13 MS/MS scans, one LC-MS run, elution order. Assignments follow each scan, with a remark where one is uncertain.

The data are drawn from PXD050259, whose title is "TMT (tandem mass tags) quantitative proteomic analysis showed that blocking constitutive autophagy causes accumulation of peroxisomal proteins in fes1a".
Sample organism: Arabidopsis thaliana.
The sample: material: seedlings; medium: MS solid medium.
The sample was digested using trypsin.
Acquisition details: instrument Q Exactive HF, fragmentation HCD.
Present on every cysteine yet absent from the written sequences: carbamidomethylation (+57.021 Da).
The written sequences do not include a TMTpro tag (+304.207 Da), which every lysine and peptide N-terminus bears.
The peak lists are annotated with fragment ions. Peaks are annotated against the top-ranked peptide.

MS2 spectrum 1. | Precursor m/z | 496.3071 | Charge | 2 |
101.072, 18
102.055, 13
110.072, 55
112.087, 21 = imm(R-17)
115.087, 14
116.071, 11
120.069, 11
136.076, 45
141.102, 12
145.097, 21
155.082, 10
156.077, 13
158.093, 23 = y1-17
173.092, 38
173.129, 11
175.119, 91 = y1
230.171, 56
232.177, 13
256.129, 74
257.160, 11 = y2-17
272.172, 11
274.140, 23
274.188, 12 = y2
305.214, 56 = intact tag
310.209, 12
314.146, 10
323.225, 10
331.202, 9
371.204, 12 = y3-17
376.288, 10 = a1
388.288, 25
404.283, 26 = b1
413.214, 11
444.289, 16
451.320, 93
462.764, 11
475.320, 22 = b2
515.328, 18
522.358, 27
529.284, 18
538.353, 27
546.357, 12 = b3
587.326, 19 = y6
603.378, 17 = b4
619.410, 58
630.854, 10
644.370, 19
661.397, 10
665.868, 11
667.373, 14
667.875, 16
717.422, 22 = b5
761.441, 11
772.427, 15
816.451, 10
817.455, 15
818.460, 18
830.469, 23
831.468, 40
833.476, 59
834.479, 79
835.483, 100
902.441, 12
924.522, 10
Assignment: VAAGNVR isolated at M+1
ID confidence: very high
Intensity explained: 22%
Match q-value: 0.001
Precursor neutral mass: 990.600 Da (M+1 peak)
Residues whose order the peaks leave open: none

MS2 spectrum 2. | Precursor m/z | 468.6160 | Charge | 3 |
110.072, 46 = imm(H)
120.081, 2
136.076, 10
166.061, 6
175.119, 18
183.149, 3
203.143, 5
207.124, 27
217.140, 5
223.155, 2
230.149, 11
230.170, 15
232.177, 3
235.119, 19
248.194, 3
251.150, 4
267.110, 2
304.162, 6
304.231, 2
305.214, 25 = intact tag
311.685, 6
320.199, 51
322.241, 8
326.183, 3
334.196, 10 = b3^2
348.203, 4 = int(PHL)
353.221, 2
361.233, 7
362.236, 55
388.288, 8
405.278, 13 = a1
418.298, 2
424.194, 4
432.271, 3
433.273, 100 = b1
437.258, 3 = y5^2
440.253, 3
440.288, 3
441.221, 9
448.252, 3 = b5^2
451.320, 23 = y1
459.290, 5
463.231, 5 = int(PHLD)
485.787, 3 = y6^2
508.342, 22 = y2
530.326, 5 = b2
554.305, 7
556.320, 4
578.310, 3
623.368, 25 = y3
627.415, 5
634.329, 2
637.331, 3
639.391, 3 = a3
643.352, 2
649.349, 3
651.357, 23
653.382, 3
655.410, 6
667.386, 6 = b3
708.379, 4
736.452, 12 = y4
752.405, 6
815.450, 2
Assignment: QPHLDGK isolated at M+1
ID confidence: very high
Intensity explained: 44%
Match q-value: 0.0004
Precursor neutral mass: 1402.826 Da (M+1 peak)
Residues whose order the peaks leave open: none

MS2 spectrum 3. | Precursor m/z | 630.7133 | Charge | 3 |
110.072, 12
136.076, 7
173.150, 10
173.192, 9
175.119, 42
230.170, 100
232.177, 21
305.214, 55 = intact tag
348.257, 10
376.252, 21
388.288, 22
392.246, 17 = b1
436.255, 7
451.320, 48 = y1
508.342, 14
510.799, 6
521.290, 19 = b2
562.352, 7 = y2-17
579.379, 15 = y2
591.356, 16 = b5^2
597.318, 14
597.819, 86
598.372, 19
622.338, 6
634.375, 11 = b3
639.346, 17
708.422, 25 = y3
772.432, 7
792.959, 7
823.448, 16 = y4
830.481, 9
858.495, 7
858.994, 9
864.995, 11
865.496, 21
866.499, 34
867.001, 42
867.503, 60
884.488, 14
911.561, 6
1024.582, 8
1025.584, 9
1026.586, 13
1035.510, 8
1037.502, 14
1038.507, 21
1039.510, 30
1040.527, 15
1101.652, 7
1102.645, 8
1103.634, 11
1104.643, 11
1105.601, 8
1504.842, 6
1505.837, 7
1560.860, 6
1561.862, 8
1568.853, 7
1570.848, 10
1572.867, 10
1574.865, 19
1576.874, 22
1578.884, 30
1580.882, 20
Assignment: SELKDEQK isolated at M+1
ID confidence: high
Intensity explained: 19%
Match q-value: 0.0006
Precursor neutral mass: 1889.118 Da (M+1 peak)
Residues whose order the peaks leave open: none

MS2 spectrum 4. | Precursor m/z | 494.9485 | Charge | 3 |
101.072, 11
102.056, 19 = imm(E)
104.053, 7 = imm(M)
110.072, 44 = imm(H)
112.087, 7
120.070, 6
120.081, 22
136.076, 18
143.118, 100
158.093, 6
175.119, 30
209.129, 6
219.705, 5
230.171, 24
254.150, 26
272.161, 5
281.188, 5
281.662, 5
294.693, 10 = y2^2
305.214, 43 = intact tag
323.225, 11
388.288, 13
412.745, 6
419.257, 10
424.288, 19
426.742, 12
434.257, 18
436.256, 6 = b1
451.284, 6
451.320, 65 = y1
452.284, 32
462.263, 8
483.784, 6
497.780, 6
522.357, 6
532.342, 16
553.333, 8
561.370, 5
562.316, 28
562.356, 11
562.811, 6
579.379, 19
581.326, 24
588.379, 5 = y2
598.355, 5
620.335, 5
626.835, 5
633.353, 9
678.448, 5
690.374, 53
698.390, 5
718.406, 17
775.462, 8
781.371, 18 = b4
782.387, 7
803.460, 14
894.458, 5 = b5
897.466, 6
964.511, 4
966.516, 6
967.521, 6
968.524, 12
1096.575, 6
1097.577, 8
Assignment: METDLHK isolated at M+1
ID confidence: low
Other candidates: EQAGVGADK - very low
Precursor neutral mass: 1481.824 Da (M+1 peak)

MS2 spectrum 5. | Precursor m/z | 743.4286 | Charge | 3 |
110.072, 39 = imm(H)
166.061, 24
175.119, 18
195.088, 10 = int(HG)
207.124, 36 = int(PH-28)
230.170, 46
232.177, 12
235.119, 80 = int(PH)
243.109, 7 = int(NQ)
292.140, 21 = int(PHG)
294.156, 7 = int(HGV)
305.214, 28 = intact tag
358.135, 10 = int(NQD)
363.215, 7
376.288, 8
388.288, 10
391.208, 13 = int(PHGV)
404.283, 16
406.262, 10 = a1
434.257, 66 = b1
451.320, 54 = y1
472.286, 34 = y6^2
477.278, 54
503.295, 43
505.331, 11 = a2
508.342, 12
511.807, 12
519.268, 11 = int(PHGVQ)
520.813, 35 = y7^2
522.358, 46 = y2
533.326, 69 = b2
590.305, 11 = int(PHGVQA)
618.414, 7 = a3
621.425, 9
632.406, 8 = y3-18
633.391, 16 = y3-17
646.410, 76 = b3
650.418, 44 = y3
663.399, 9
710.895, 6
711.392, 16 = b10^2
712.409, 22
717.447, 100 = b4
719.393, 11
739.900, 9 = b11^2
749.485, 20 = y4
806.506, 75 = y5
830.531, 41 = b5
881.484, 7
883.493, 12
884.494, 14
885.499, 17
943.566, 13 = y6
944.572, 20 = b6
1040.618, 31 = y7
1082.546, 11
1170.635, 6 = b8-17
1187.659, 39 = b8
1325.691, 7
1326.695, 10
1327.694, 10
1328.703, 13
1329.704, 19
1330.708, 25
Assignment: EVIAINQDPHGVQAK isolated at M+1
ID confidence: very high
Intensity explained: 71%
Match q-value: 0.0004
Precursor neutral mass: 2227.264 Da (M+1 peak)
Residues whose order the peaks leave open: Q7-D8

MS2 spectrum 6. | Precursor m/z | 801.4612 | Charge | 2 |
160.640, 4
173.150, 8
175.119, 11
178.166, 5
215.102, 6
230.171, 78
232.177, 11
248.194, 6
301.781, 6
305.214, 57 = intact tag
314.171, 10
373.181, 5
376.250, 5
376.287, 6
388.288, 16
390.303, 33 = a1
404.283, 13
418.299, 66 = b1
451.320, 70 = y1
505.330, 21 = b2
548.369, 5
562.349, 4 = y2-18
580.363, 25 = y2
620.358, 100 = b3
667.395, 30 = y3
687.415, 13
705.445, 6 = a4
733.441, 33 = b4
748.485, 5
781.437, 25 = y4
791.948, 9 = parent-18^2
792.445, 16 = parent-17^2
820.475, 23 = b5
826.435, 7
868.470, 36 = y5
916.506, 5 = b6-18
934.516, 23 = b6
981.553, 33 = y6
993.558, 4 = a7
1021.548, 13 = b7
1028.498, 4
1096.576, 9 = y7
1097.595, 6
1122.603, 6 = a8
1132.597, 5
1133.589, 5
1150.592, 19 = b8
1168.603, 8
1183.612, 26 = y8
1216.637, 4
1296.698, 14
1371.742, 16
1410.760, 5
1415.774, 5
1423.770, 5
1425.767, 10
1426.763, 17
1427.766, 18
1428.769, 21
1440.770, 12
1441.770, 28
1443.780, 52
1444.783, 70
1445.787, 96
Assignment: LSDLSNSEK isolated at M+1
ID confidence: very high
Intensity explained: 53%
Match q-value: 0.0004
Precursor neutral mass: 1600.908 Da (M+1 peak)
Residues whose order the peaks leave open: none

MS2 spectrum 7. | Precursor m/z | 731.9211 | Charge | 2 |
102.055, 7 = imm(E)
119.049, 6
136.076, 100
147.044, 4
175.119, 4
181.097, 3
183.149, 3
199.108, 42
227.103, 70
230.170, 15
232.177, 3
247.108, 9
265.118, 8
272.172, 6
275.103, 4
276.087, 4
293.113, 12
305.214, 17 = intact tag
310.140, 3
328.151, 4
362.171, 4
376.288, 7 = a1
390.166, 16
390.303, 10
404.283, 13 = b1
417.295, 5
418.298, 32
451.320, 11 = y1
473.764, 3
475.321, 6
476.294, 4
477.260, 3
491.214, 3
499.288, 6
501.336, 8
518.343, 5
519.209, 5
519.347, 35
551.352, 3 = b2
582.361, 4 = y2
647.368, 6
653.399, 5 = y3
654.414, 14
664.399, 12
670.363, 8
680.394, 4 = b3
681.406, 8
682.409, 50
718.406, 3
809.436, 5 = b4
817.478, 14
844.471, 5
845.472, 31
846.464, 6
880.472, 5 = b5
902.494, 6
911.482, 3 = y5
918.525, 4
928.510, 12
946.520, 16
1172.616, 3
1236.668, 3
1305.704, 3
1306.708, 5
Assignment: VFEEAMK isolated at M+1
ID confidence: moderate
Precursor neutral mass: 1461.828 Da (M+1 peak)

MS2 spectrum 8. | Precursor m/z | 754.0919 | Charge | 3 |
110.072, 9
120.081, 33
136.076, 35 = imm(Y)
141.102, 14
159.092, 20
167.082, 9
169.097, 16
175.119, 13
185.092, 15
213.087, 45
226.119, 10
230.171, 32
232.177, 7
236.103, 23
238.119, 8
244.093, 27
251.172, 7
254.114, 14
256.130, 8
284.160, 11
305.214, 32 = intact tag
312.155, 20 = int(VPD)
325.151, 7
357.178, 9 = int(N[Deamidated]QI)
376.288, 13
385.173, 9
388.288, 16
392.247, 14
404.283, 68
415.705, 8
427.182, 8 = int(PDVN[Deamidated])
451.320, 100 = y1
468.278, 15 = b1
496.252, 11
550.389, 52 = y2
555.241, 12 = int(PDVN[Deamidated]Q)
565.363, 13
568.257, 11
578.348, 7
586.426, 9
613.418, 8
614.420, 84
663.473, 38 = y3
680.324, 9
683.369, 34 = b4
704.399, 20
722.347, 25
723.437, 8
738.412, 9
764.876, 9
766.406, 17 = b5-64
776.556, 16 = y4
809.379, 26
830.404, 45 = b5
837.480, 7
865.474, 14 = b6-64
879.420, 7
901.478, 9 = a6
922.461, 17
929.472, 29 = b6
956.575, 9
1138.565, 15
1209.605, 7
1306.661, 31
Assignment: YTGGM[Oxidation]VPDVN[Deamidated]QIIVK isolated at M+1
ID confidence: moderate
Other candidates: YTGGM[Oxidation]VPDVNQ[Deamidated]IIVK isolated at M+1 - very low; YTGGM[Oxidation]VPDVNQIIVK isolated at M+2 - very low
Precursor neutral mass: 2259.254 Da (M+1 peak)

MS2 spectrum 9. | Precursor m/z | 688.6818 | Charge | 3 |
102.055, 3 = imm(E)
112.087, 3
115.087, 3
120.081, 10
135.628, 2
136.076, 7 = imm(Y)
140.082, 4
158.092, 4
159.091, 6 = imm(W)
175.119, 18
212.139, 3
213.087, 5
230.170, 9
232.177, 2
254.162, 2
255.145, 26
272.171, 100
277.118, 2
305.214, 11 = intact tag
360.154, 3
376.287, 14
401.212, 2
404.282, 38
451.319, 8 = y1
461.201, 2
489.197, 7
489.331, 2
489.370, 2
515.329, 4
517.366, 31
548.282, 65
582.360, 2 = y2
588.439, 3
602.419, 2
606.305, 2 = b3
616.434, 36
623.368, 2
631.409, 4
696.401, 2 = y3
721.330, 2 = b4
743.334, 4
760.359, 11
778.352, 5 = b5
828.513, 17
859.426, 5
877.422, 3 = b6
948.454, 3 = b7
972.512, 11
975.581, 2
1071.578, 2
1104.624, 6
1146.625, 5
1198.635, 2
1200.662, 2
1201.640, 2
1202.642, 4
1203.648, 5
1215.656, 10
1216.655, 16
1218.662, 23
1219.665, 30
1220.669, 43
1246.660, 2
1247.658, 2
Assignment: EGDN[Deamidated]GVAYAWNMK
ID confidence: moderate
Precursor neutral mass: 2063.024 Da

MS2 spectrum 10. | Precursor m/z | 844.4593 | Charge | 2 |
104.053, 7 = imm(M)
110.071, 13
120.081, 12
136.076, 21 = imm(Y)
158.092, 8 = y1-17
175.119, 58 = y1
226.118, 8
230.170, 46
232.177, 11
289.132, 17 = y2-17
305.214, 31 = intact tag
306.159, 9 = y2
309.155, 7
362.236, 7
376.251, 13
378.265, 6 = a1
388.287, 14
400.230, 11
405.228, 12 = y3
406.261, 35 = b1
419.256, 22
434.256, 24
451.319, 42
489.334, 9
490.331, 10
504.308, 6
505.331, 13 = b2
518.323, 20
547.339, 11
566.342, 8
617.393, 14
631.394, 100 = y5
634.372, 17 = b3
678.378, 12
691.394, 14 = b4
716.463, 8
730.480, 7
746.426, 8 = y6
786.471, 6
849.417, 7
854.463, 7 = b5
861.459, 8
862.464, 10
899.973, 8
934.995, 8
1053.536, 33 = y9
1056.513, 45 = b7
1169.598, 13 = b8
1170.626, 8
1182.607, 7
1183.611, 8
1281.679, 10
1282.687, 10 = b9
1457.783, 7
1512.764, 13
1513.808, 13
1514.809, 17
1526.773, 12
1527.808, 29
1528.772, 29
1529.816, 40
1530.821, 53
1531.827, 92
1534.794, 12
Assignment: TVEGYSDIIVMR isolated at M+1
ID confidence: very high
Intensity explained: 39%
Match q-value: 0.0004
Precursor neutral mass: 1686.904 Da (M+1 peak)
Residues whose order the peaks leave open: none

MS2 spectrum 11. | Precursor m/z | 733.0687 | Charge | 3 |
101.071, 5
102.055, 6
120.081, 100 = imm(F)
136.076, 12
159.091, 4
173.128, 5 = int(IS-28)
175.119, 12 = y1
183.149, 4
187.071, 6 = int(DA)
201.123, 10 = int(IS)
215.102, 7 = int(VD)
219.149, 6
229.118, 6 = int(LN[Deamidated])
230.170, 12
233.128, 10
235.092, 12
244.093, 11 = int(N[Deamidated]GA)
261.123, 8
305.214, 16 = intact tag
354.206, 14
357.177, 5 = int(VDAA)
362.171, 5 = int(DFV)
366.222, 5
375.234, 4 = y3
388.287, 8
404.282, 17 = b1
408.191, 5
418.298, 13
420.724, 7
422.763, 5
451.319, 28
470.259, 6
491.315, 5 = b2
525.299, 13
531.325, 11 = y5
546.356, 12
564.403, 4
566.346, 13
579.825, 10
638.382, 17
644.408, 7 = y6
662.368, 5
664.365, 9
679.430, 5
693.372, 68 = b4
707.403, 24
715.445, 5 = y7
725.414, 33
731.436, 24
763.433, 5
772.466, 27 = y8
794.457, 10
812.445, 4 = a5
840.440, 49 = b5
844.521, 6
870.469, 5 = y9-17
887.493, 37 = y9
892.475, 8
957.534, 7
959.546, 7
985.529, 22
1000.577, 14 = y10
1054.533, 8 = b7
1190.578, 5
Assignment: VSSDFVDAALN[Deamidated]GAIGVISR isolated at M+1
ID confidence: high
Intensity explained: 52%
Precursor neutral mass: 2196.184 Da (M+1 peak)
Residues whose order the peaks leave open: S3-D4, V6-D7, G15-V16, I17-S18

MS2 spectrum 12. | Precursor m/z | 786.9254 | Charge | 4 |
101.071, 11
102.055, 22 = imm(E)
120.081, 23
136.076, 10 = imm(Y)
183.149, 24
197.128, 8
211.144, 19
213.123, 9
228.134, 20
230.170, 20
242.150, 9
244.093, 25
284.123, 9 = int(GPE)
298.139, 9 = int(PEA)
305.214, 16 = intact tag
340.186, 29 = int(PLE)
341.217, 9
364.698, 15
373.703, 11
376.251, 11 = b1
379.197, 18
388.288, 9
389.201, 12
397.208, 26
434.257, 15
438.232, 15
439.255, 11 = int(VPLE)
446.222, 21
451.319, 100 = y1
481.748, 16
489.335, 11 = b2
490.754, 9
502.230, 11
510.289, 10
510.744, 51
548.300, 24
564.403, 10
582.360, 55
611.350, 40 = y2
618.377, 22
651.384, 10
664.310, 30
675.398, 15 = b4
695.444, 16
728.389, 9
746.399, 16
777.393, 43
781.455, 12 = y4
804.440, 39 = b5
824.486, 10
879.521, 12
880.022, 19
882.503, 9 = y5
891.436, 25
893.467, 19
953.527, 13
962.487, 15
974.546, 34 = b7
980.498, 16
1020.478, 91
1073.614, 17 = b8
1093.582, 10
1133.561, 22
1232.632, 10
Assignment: ALGEELGVPLEVYGPEATMTGICK isolated at M+2
ID confidence: high
Intensity explained: 30%
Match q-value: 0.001
Precursor neutral mass: 3143.672 Da (M+2 peak)
Residues whose order the peaks leave open: G3-E4, L6-G7, P9-M19, G21-I22

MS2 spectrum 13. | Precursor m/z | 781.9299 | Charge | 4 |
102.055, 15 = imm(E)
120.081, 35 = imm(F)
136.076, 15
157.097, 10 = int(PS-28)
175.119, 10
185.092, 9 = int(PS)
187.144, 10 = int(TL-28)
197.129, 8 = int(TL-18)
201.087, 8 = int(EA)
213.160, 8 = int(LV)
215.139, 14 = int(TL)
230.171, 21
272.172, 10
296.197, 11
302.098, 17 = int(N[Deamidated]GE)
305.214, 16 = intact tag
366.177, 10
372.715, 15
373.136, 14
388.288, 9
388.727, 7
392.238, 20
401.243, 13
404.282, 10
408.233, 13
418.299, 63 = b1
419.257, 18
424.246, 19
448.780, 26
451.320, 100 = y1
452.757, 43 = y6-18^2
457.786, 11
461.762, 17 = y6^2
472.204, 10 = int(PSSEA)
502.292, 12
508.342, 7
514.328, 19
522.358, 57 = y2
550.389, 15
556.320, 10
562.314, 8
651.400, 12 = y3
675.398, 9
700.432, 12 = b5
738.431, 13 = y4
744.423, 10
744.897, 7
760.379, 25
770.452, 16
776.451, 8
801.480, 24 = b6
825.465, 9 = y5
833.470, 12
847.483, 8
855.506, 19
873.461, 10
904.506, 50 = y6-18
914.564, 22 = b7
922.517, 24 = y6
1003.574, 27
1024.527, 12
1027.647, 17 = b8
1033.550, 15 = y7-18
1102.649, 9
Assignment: IPGGATLIFDTELVAVN[Deamidated]GEPSSEAK
ID confidence: moderate
Other candidates: IPGGATLIFDTELVAVNGEPSSEAK isolated at M+1 - very low
Precursor neutral mass: 3123.690 Da